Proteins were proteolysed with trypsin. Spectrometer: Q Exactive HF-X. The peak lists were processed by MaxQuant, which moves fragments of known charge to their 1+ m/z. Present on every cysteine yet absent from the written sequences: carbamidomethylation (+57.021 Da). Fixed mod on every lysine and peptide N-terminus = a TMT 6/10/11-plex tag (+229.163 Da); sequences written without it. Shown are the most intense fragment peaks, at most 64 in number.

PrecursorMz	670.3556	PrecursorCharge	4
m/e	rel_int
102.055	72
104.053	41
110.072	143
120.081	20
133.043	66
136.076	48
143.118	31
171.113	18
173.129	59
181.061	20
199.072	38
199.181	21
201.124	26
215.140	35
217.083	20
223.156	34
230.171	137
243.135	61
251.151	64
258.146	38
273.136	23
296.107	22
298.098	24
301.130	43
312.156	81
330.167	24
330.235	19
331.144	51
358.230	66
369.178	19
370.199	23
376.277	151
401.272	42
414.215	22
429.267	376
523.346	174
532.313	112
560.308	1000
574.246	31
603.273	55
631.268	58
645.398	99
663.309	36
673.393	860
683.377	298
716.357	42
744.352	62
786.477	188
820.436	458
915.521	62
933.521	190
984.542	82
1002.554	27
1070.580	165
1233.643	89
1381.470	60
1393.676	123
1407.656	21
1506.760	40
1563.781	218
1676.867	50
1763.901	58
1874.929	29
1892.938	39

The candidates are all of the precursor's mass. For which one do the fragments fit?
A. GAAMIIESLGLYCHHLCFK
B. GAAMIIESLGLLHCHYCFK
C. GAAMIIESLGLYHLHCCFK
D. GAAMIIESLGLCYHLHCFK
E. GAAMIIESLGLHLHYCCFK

Answer: D, GAAMIIESLGLCYHLHCFK. Matching the b and y ions to the spectrum gives 18 for A, 16 for B, 16 for C, 20 for D and 16 for E.

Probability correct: 99%
Annotation: {"b(4)": 560.308, "b(5)": 673.393, "y(4)": 820.436, "b(3)": 429.267, "y(3)": 683.377, "y(10)": 1563.781, "y(5)": 933.521, "b(6)": 786.477, "y(2)": 523.346, "y(6)": 1070.580, "y(1)": 376.277, "imm(H)": 110.072, "tag ion": 230.171, "y(8)": 1393.676, "a(4)": 532.313, "a(5)": 645.398, "y(7)": 1233.643, "b(8)-H2O": 984.542, "internal IES-H2O": 312.156, "imm(E)": 102.055, "b(2)": 358.230, "imm(C(cam))": 133.043, "internal HL": 251.151, "b(7)": 915.521, "internal IE": 243.135, "internal SL-CO": 173.129, "y(12)": 1763.901, "internal GLC": 331.144, "y(11)": 1676.867, "imm(Y)": 136.076, "internal YH": 301.130, "a(3)": 401.272, "imm(M)": 104.053, "y(9)": 1506.760, "y(13)": 1892.938, "internal SLG": 258.146, "internal ES-H2O": 199.072, "internal IE-CO": 215.140, "internal HL-CO": 223.156, "internal LCYH": 574.246, "internal LG-CO": 143.118, "y(13)-H2O": 1874.929, "b(8)": 1002.554, "internal SL": 201.124, "internal IES": 330.167, "internal HC": 298.098, "internal YH-CO": 273.136, "internal YHL": 414.215, "imm(F)": 120.081, "internal ES": 217.083, "a(2)": 330.235, "internal LG": 171.113}